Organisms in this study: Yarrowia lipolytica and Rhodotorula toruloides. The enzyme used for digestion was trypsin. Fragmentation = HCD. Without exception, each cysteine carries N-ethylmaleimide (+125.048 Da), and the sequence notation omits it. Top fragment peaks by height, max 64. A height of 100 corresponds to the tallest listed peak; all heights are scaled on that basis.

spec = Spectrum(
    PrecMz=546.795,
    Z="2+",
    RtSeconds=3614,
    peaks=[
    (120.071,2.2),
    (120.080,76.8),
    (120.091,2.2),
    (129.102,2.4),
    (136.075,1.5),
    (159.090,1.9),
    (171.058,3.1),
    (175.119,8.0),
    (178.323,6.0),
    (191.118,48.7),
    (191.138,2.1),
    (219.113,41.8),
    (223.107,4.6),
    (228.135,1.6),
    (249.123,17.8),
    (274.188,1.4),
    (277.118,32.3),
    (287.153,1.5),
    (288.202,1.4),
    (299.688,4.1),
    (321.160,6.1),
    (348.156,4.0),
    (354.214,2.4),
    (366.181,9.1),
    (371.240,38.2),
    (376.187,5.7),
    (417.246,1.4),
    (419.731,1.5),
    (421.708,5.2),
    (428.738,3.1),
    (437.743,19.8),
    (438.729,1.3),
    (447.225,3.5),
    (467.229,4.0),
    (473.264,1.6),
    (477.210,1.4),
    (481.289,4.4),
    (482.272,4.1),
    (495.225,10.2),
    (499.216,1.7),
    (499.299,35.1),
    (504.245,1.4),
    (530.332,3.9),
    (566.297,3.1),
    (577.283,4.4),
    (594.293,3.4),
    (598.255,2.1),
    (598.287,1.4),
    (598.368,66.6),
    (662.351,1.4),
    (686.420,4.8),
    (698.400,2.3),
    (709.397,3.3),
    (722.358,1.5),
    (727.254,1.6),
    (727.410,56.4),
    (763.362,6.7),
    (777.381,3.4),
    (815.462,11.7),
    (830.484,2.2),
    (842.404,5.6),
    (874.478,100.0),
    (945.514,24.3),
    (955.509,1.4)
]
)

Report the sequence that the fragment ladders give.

The uncharged mass of the precursor at m/z 546.795 (2+) is 1091.575 Da.

y ladder, starting at 19.018 for water plus a proton, read from the C-terminus:
y1 175.119: +156.101 = R
y2 274.188: +99.069 = V
y3 371.240: +97.052 = P
y4 499.299: +128.059 = Q
y5 598.368: +99.069 = V
y6 727.410: +129.042 = E
y7 874.478: +147.068 = F
y8 945.514: +71.036 = A
Difference between MH+ and the last y ion: 147.07 = F

From the N-terminus, the b series, with one proton (1.007) as its origin:
b2 219.113: +218.106 = a gap that may be A + F (this step gives no order)
b3 366.181: +147.068 = F
b4 495.225: +129.044 = E
b5 594.293: +99.068 = V
b6 722.358: +128.065 = Q
Gap between the last b ion and the whole peptide (MH+, less water): 352.21 = a gap that this step does not resolve

The spectrum matches FAFEVQPVR, whose calculated mass is 1091.576 Da.

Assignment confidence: 99%
Fragment matches: 175.12 = y1, 274.19 = y2, 371.24 = y3, 499.30 = y4, 598.37 = y5, 299.69 = y5++, 727.41 = y6, 874.48 = y7, 437.74 = y7++, 945.51 = y8, 473.26 = y8++, 219.11 = b2, 366.18 = b3, 495.23 = b4, 594.29 = b5, 722.36 = b6, 354.21 = y3-NH3, 481.29 = y4-H2O, 482.27 = y4-NH3, 709.40 = y6-H2O, 428.74 = y7-H2O++, 477.21 = b4-H2O, 191.12 = a2, 467.23 = a4, 566.30 = a5, 228.14 = internal VQ, 249.12 = internal FE-CO, 277.12 = internal FE, 348.16 = internal AFE, 376.19 = internal FEV, 447.23 = internal AFEV, 504.25 = internal FEVQ, 120.08 = imm F